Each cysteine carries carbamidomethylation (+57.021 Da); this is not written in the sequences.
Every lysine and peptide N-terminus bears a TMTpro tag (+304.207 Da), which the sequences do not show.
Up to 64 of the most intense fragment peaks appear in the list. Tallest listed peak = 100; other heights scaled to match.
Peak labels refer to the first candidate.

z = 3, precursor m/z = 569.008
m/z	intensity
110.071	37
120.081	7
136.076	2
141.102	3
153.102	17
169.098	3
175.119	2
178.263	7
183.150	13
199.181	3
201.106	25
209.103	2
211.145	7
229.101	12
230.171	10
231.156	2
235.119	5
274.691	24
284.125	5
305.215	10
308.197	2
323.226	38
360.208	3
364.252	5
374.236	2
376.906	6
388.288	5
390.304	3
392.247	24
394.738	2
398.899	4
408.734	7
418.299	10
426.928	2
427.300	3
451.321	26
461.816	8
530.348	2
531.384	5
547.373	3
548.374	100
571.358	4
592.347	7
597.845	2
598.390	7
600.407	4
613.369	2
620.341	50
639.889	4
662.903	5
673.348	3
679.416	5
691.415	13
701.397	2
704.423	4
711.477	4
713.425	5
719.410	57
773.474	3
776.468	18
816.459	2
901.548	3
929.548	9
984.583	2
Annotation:
- 183.150: PL-CO internal
- 201.106: PM-CO internal
- 211.145: PL internal
- 229.101: PM internal
- 274.691: y2^2+
- 305.215: intact tag
- 308.197: PLP internal
- 364.252: a1
- 392.247: b1
- 451.321: y1
- 548.374: y2
- 592.347: a3
- 620.341: b3
- 679.416: y3
- 691.415: a4
- 701.397: b4-H2O
- 719.410: b4
- 776.468: y4
- 816.459: b5
- 901.548: a6
- 929.548: b6
Plausible peptides:
#1 SPMVPLPMPK (confidence 0.99)
Chemical formula: C66[13C]14H135N13[15N]4O18S2
Monoisotopic mass: 1703.9964 Da
Cleavages seen: 8 of 9
Protein's organism: Mus musculus
Measured neutral mass: 1704.002 Da

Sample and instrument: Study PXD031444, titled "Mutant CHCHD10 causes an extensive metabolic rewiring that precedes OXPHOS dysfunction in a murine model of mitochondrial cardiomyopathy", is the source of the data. organism=Mus musculus. Sample details: material: heart. Protease for the digest: trypsin. Run on Orbitrap Fusion Lumos, fragmented with HCD.